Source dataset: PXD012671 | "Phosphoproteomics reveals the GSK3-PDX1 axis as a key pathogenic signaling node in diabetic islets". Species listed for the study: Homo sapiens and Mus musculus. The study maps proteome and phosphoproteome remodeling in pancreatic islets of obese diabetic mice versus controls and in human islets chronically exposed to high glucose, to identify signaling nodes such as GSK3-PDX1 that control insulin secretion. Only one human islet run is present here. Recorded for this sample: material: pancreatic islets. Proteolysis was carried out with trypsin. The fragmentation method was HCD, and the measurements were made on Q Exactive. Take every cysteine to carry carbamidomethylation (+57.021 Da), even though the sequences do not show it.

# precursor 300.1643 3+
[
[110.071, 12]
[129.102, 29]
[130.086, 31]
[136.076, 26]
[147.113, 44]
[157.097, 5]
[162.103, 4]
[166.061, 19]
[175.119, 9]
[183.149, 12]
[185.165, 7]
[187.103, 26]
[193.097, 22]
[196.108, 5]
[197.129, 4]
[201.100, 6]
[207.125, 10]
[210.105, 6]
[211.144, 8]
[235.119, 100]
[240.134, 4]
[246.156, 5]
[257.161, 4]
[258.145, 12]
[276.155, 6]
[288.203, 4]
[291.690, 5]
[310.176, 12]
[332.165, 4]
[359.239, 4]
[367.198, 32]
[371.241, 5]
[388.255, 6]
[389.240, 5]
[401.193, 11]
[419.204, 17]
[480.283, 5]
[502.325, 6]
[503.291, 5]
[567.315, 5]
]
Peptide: PHPSLGYK
Match probability: 0.99
Modifications: none | Formula: C42H63N11O11 | Theoretical neutral mass: 897.4709 Da | Precursor error: +0.2 ppm | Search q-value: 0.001 | From protein: Chromogranin-A (CHGA, P10645) | Protein positions: 256-263 | Species: Homo sapiens | Cleavage: one end was not made by the enzyme | Residues the ladder does not order: P1-H2
Assigned peaks:
[
[110.071, 12] [immonium H]
[129.102, 29] [y1-H2O+]
[130.086, 31] [y1-NH3+]
[136.076, 26] [immonium Y]
[147.113, 44] [y1+]
[157.097, 5] [?]
[162.103, 4] [?]
[166.061, 19] [?]
[175.119, 9] [?]
[183.149, 12] [?]
[185.165, 7] [?]
[187.103, 26] [?]
[193.097, 22] [?]
[196.108, 5] [?]
[197.129, 4] [?]
[201.100, 6] [b4-H2O++]
[207.125, 10] [a2+]
[210.105, 6] [b4++]
[211.144, 8] [?]
[235.119, 100] [b2+]
[240.134, 4] [internal SLG-H2O]
[246.156, 5] [?]
[257.161, 4] [?]
[258.145, 12] [internal SLG]
[276.155, 6] [?]
[288.203, 4] [?]
[291.690, 5] [?]
[310.176, 12] [y2+]
[332.165, 4] [?]
[359.239, 4] [?]
[367.198, 32] [y3+]
[371.241, 5] [?]
[388.255, 6] [?]
[389.240, 5] [?]
[401.193, 11] [b4-H2O+]
[419.204, 17] [b4+]
[480.283, 5] [y4+]
[502.325, 6] [?]
[503.291, 5] [?]
[567.315, 5] [y5+]
]